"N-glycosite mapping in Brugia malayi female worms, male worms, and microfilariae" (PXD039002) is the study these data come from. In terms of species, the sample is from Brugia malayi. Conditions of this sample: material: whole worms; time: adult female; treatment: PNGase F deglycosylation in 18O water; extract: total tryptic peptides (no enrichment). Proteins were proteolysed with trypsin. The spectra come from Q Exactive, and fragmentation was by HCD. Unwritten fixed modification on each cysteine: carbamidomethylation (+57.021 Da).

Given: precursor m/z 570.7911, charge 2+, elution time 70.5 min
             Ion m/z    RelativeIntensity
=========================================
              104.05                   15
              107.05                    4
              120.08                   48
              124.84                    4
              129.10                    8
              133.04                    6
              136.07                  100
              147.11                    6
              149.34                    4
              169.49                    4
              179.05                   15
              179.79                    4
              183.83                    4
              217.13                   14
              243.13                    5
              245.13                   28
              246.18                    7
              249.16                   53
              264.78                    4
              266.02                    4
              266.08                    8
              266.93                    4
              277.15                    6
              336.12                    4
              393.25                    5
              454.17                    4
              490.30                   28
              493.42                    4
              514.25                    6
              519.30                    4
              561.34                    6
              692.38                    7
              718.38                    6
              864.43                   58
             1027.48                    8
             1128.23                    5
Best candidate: IYGDMAPFVK [99%]
PTMs: none | Error: -0.8 ppm | Intensity explained: 81% | Protein match: Carboxypeptidase (bma-ctsa-1.1, A0A0J9XPA0) | Residues: 369-378 | Order taken from the database: G3-D4
Matched peaks: 136.07 imm. Y, 864.43 y8, 249.16 a2, 120.08 imm. F, 245.13 int. PF, 490.30 y4, 104.05 imm. M, 217.13 int. PF-CO, 129.10 y1-H2O, 1027.48 y9, 246.18 y2, 692.38 y6, 147.11 y1, 561.34 y5, 277.15 b2, 514.25 y9 2+, 393.25 y3, 336.12 int. YGD